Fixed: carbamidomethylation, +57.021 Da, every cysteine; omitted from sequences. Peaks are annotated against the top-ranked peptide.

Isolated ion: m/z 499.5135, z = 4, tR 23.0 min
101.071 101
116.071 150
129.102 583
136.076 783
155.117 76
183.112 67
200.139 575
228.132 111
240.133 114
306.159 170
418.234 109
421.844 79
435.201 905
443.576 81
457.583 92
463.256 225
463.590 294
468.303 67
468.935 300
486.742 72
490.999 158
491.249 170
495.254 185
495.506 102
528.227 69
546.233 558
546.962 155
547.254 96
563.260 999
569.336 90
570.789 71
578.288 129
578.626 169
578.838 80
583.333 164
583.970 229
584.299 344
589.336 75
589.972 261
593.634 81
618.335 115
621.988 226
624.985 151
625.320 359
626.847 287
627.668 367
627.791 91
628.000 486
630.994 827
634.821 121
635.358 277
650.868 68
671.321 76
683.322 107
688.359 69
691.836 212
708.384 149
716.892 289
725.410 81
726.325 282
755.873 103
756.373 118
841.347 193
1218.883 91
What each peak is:
ion	m/z
y_2 +RM	306.159
y_3 +E	435.201
y_4 +Q	563.260
y_5 +Y	726.325
y_6 +D	841.347
y_10 2+	627.791
y_11 2+ +K	691.836
y_12 2+ +K	755.873
y_13 3+ +K	546.962
y_14 3+ +E	589.972
y_15 3+ +L	627.668
b_2 +NL	228.132
b_11 2+	635.358
b_12 2+ +Y	716.892
y_4-NH3	546.233
y_11-NH3 2+	683.322
b_10-NH3 2+	569.336
b_11-NH3 2+	626.847
b_12-NH3 2+	708.384
a_2	200.139
parent-NH3 4+	495.254
Q immonium	101.071
Y immonium	136.076
parent-NH3 4+ isotope	495.506
y_15 3+ isotope	628.000
y_12 2+ isotope	756.373
Best hit: NLEKKKGKLDDYQERM (confident, 99%)
Intensity explained: 56% | Cleavages seen: 11 of 15 | Protein match: Caprin-1 (CAPRIN1, Q14444) | Protein's organism: Homo sapiens | Precursor neutral mass: 1994.025 Da

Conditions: This one is from Homo sapiens. How were the ions fragmented? By HCD.